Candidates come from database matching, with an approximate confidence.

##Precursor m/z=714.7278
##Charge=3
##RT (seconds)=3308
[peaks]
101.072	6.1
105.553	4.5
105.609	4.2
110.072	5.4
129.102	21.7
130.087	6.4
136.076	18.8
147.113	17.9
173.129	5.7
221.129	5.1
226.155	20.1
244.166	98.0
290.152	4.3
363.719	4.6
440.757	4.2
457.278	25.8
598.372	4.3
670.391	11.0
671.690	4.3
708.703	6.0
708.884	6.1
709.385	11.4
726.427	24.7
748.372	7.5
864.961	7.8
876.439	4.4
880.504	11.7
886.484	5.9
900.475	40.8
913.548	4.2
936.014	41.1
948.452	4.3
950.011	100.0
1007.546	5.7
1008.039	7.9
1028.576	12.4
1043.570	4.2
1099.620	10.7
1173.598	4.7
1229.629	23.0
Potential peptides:
* VRIQTQPGYAN(deam)TLREAVPK (0.99)
Modifications: deamidation on N11 | Molecular formula: C94H156N28O29 | Theoretical neutral mass: 2141.1593 Da | Intensity explained: 77% | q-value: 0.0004 | Protein: Solute carrier family 25 member 3 (Slc25a3, Q8VEM8) | Position in protein: 183-201 | Protein's organism: Mus musculus | Neutral mass: 2141.162 Da | Order not fixed by the main ion series: V1-T5, P7-G8, T12-E15
Assigned peaks: b17²⁺ = 950.011 | y2 = 244.166 | b16²⁺ = 900.475 | y8²⁺ = 457.278 | b6 = 726.427 | b11 = 1229.629 | y1-H2O = 129.102 | y2-H2O = 226.155 | immonium Y = 136.076 | y1 = 147.113 | y9 = 1028.576 | b8 = 880.504 | y10 = 1099.620 | b15²⁺ = 864.961 | y1-NH3 = 130.087 | immonium Q = 101.072 | y13²⁺ = 708.884 | b6²⁺ = 363.719 | b5 = 598.372 | b9 = 1043.570 | b8²⁺ = 440.757 | y8 = 913.548

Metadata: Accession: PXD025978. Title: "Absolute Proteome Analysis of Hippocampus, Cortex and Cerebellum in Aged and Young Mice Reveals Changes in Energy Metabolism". Species: Mus musculus. Recorded for this sample: strain: C57BL/10J; extract: SDS lysate, MED FASP LysC and trypsin digest. The protease used was trypsin. Instrument: Q Exactive HF; fragmentation: HCD.